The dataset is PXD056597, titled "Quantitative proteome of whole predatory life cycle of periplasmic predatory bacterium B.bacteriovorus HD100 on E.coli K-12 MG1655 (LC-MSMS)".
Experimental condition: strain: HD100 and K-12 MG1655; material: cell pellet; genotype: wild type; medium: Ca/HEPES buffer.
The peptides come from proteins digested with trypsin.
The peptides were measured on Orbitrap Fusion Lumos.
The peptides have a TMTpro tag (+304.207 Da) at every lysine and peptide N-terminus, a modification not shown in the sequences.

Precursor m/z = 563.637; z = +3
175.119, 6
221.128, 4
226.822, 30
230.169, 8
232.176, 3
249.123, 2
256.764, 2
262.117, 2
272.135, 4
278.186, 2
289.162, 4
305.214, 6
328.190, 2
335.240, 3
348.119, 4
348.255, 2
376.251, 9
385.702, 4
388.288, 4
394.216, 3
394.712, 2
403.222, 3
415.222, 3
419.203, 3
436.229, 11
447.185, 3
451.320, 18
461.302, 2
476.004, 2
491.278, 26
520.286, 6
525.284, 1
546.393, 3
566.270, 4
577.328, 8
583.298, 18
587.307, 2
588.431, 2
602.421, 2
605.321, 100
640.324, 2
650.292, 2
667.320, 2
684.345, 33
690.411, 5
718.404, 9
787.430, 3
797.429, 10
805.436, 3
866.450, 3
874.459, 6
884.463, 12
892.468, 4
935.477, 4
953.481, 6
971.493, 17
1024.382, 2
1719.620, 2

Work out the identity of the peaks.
[(175.119, "y1"), (289.162, "y2"), (436.229, "y3"), (583.298, "y4"), (684.345, "y5"), (797.429, "y6"), (884.463, "y7"), (971.493, "y8"), (376.251, "b1"), (491.278, "b2"), (605.321, "b3"), (718.404, "b4"), (805.436, "b5"), (892.468, "b6"), (272.135, "y2-NH3"), (419.203, "y3-NH3"), (566.270, "y4-NH3"), (667.320, "y5-NH3"), (866.450, "y7-H2O"), (953.481, "y8-H2O"), (587.307, "b3-H2O"), (787.430, "b5-H2O"), (874.459, "b6-H2O"), (348.255, "a1"), (577.328, "a3"), (690.411, "a4"), (221.128, "internal TF-CO"), (249.123, "internal TF"), (262.117, "internal FN"), (305.214, "cleaved tag")]

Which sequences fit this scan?
ADNISSLTFFNR
Est. probability: 99%

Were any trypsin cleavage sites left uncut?
None were missed.